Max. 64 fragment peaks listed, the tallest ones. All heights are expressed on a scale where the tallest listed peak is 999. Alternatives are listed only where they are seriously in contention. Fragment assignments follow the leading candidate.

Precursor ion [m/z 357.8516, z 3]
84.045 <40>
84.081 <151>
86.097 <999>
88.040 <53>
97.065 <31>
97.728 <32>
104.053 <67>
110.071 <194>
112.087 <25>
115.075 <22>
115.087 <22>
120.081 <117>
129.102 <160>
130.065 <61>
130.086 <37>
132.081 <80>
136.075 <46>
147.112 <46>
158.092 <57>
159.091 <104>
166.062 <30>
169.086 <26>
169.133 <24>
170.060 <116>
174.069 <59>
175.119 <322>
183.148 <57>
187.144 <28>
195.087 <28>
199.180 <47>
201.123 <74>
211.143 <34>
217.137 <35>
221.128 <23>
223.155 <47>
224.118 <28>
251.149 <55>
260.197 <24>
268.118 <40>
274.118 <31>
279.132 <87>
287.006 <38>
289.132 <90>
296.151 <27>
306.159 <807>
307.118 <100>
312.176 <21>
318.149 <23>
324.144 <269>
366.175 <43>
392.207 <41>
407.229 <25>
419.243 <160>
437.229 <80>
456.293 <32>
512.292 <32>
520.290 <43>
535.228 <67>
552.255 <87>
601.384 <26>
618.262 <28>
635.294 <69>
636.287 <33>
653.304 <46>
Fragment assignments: 175.119: y1 +R, 306.159: y2 +M, 419.243: y3 +I, 520.290: y4 +T, 324.144: b2 +WH, 437.229: b3 +I, 552.255: b4 +D, 653.304: b5 +T, 158.092: y1-NH3, 289.132: y2-NH3, 635.294: b5-H2O, 318.149: b5-H2O^2+, 296.151: a2, 223.155: internal HI-CO, 251.149: internal HI, 366.175: internal HID, 86.097: Imm-L/I, 88.040: Imm-D, 104.053: Imm-M, 110.071: Imm-H, 112.087: Imm-R-NH3, 159.091: Imm-W
Proposed peptide: WHIDTIMR - confident
Modified residues: none
Molecular formula: C48H74N14O12S
Monoisotopic mass: 1070.5331 Da
Protein's organism: Mus musculus
Stretches of unproven order: W1-H2

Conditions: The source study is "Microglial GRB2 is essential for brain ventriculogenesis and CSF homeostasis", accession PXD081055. organism=Mus musculus. Experimental condition: material: whole brain; genotype: wild type (Grb2 fl/fl control). The digestion used trypsin. Instrument: Q Exactive Plus; fragmentation: HCD.